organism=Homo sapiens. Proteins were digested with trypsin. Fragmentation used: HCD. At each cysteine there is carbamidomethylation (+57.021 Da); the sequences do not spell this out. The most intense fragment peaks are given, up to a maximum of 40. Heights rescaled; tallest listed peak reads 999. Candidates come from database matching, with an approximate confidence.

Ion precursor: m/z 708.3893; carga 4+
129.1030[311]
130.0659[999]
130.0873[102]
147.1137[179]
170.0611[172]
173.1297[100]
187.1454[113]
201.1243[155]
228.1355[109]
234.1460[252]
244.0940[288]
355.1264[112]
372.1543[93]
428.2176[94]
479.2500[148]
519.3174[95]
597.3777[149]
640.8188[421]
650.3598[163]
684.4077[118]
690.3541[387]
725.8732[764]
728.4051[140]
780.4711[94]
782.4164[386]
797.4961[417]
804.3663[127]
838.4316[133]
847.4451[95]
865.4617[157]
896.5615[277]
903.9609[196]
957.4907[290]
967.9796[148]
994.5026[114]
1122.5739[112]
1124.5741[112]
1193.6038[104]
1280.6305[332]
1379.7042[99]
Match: LKQNISLVQDQLAVSAQEHSFFLSK
Confidence in the match: 99%
Formula: C127H204N34O39 | Calculated mass: 2829.5025 Da | Precursor error: +9.0 ppm | Explained intensity: 72% | From protein: HAUS augmin-like complex subunit 3 (HAUS3, Q68CZ6) | Protein positions: 478-502 | Protein's organism: Homo sapiens | Precursor neutral mass: 2829.528 Da | Order not fixed by the main ion series: L1-I5, D10-Q11, S20-L23
Peak identities: y1-H2O at 129.1030, y1-NH3 at 130.0873, y1 at 147.1137, int IS-CO at 173.1297, int IS at 201.1243, int NI at 228.1355, y2 at 234.1460, int QD at 244.0940, int QDQ at 372.1543, int DQLA at 428.2176, b5 at 597.3777, y11²⁺ at 640.8188, b6 at 684.4077, y12²⁺ at 690.3541, y13²⁺ at 725.8732, y6 at 728.4051, b7-NH3 at 780.4711, y14²⁺ at 782.4164, b7 at 797.4961, y7-H2O at 847.4451, y7 at 865.4617, b8 at 896.5615, y16²⁺ at 903.9609, y17²⁺ at 967.9796, y8 at 994.5026, y9 at 1122.5739, y10 at 1193.6038, y11 at 1280.6305, y12 at 1379.7042